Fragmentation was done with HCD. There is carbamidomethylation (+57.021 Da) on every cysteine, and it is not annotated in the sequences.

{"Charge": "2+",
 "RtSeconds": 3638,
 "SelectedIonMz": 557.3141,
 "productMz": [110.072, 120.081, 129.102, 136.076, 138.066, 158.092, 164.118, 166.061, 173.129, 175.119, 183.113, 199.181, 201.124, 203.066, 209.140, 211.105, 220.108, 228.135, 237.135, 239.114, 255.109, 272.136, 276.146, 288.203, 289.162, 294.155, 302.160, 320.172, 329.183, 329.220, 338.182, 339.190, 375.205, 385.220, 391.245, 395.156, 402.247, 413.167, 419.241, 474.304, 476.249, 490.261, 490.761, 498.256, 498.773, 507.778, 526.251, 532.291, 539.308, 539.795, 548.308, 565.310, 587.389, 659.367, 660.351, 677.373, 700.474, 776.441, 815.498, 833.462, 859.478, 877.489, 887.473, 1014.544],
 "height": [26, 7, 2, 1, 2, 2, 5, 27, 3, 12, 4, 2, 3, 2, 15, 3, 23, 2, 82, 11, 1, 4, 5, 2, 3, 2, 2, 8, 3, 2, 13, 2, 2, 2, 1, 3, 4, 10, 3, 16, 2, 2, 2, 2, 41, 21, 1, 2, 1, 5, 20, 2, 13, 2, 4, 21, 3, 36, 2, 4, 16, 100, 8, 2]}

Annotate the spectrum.
175.12 -> y1 +R, 289.16 -> y2 +N, 402.25 -> y3 +L, 677.37 -> y5 +QF, 339.19 -> y5++, 776.44 -> y6 +V, 877.49 -> y7 +T, 1014.54 -> y8 +H, 507.78 -> y8++, 237.14 -> b2 +VH, 338.18 -> b3 +T, 565.31 -> b5 +VQ, 158.09 -> y1-NH3, 272.14 -> y2-NH3, 385.22 -> y3-NH3, 532.29 -> y4-NH3, 660.35 -> y5-NH3, 859.48 -> y7-H2O, 498.77 -> y8-H2O++, 320.17 -> b3-H2O, 419.24 -> b4-H2O, 209.14 -> a2, 548.31 -> p-H2O++, 173.13 -> int. TV-CO, 183.11 -> int. TV-H2O, 201.12 -> int. TV, 228.14 -> int. VQ, 239.11 -> int. HT, 329.18 -> int. TVQ, 375.21 -> int. VQF, 476.25 -> int. TVQF, 110.07 -> immonium H, 120.08 -> immonium F

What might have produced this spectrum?
VHTVQFLNR [almost certain, 99%]

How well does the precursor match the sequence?
The calculated m/z comes out at 557.3118, for an error of +4.1 ppm.

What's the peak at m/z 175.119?
m/z: 175.119 | Ion: y1 | Description: the last residue (R), charge 1+

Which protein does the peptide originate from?
WASH complex subunit 3 (WASHC3, Q9Y3C0), residues 35 to 43.

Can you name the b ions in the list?
b2, b3 and b5.